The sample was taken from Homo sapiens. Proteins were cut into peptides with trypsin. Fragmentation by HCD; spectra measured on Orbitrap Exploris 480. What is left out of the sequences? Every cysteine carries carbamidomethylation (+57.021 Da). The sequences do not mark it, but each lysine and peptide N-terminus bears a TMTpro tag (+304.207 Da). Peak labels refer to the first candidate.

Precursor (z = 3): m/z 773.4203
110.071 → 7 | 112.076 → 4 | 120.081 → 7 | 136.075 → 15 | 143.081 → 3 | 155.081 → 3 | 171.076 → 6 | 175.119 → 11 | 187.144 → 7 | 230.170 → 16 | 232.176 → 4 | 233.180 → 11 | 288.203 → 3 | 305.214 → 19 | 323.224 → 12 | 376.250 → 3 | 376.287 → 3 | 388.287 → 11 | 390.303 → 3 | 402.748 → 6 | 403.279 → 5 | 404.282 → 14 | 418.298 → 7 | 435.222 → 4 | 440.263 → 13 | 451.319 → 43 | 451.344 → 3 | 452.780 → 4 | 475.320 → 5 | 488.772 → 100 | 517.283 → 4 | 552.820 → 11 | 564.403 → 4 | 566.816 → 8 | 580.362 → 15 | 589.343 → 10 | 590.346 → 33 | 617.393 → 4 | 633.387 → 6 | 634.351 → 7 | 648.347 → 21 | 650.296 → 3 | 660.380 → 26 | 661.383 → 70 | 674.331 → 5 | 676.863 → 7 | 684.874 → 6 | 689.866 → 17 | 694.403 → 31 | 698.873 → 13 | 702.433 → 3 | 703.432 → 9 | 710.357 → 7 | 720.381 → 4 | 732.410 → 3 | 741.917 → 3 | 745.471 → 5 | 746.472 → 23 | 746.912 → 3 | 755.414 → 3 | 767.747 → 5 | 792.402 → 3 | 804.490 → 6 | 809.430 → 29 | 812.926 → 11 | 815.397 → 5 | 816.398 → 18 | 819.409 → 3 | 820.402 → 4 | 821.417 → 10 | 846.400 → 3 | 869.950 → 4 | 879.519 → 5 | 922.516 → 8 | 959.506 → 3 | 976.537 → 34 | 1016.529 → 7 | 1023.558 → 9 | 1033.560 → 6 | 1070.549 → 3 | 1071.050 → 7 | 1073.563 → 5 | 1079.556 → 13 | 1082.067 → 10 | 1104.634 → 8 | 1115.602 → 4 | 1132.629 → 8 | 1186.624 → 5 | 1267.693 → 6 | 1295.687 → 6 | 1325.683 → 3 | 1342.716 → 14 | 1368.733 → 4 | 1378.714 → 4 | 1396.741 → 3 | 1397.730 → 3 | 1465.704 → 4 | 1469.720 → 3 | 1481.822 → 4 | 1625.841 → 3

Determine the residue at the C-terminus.
K, that is, lysine.

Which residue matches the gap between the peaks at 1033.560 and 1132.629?
Taking the difference yields 99.069, in agreement with valine (V), residue mass 99.068.

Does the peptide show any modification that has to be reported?
Yes, deamidation on N12.

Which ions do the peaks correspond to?
136.075 = imm. Y | 305.214 = tag ion | 390.303 = a1 | 402.748 = b4++ | 418.298 = b1 | 451.319 = y1 | 488.772 = b6++ | 517.283 = b7++ | 566.816 = b8++ | 580.362 = y2 | 634.351 = y8-H2O++ | 648.347 = b9++ | 689.866 = b10-H2O++ | 694.403 = y3 | 698.873 = b10++ | 755.414 = b11++ | 767.747 = precursor-NH3+++ | 792.402 = y4-NH3 | 804.490 = b4 | 809.430 = y4 | 812.926 = b12++ | 869.950 = b13++ | 922.516 = y5 | 959.506 = b6-NH3 | 976.537 = b6 | 1016.529 = b7-NH3 | 1023.558 = y6 | 1033.560 = b7 | 1104.634 = a8 | 1115.602 = b8-NH3 | 1132.629 = b8 | 1186.624 = y7 | 1267.693 = y8-H2O | 1295.687 = b9 | 1325.683 = y9-NH3 | 1342.716 = y9 | 1368.733 = a10 | 1378.714 = b10-H2O | 1396.741 = b10

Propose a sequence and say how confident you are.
{"LRTEGDGVYTLN[Deamidated]NEK": "very high"}

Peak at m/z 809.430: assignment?
mz=809.430; ion=y4; description=the last 4 residues (NNEK), charge 1+